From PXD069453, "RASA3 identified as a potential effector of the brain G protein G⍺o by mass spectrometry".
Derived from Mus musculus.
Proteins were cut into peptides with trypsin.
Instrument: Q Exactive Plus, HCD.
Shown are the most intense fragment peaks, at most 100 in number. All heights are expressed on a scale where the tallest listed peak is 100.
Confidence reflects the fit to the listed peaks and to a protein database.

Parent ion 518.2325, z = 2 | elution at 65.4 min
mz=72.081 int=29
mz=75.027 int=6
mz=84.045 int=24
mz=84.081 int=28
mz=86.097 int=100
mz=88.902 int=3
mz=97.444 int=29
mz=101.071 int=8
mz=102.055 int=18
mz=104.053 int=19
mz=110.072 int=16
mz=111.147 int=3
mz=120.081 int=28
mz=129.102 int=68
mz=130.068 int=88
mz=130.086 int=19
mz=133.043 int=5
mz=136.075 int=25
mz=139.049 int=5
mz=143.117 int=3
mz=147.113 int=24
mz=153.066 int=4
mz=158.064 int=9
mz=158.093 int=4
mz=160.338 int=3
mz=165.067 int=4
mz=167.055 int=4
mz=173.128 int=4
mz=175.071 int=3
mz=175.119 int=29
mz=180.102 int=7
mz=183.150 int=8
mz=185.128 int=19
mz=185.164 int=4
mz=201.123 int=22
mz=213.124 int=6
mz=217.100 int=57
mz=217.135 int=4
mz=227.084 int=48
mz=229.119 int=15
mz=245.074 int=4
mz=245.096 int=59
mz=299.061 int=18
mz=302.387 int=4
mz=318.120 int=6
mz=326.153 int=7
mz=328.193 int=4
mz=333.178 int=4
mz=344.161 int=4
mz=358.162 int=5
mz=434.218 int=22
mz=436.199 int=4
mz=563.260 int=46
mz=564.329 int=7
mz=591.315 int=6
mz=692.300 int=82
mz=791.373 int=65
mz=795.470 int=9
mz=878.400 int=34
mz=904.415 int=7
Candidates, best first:
1) (+26)-MSVEEVC(cam)R	probable, 85%
Modifications: an acetaldehyde adduct on the N-terminus and carbamidomethylation on C7; Monoisotopic mass: 1034.4525 Da; Intensity explained: 58%; Bonds covered: 6 of 7; Protein match: Sodium/potassium-transporting ATPase subunit alpha-3 (Atp1a3, Q6PIC6); Protein's organism: Mus musculus; Order not fixed by the main ion series: V6-C7
Peak annotations: a1+ = 130.07; y5+ = 692.30; y6+ = 791.37; b2+ = 245.10; a2+ = 217.10; b2-H2O+ = 227.08; y4+ = 563.26; y7+ = 878.40; y1+ = 175.12; V immonium = 72.08; E-H2O immonium = 84.05; y3+ = 434.22; internal-VE-CO = 201.12; M immonium = 104.05; E immonium = 102.06; internal-VE = 229.12; b1+ = 158.06; b3-H2O+ = 326.15; y2-NH3+ = 318.12; internal-VEE = 358.16; C(cam) immonium = 133.04; b3+ = 344.16; y1-NH3+ = 158.09